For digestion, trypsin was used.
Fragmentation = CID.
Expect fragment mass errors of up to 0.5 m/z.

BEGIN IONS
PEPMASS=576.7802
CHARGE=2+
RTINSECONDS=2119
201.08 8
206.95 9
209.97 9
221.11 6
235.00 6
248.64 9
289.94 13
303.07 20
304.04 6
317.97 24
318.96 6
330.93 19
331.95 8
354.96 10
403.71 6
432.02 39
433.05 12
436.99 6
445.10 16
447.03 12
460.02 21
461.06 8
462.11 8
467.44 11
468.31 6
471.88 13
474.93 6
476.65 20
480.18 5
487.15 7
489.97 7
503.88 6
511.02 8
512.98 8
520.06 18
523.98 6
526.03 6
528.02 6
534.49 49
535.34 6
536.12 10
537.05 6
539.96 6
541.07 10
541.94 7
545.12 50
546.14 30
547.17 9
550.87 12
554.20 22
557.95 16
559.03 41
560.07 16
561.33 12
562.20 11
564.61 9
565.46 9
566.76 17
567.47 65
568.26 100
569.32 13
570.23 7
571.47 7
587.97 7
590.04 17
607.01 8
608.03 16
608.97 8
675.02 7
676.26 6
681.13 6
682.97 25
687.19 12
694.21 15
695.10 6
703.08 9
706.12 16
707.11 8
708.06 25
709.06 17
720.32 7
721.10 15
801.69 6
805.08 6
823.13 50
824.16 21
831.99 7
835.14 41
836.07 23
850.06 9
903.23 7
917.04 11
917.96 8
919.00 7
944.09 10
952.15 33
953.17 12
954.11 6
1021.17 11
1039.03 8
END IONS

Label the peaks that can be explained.
567.47	parent-H2O²⁺
545.12	y4
823.13	y6
432.02	y3
952.15	y7
708.06	y5
824.16	y6 13C
303.07	y2
476.65	y7²⁺
520.06	y8²⁺
590.04	b5-H2O
608.03	b5
445.10	b4
721.10	b6
433.05	y3 13C
953.17	y7 13C
850.06	b7
703.08	b6-H2O
201.08	b2
608.97	b5 13C
528.02	y4-NH3

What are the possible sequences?
1) LSEDYLEQR - 99%

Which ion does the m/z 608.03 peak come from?
Ion b5 is the peak at m/z 608.03: the first 5 residues (LSEDY), charge 1+.

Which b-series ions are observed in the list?
b2, b4, b5, b6 and b7.

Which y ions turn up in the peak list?
y2, y3, y4, y5, y6, y7 and y8.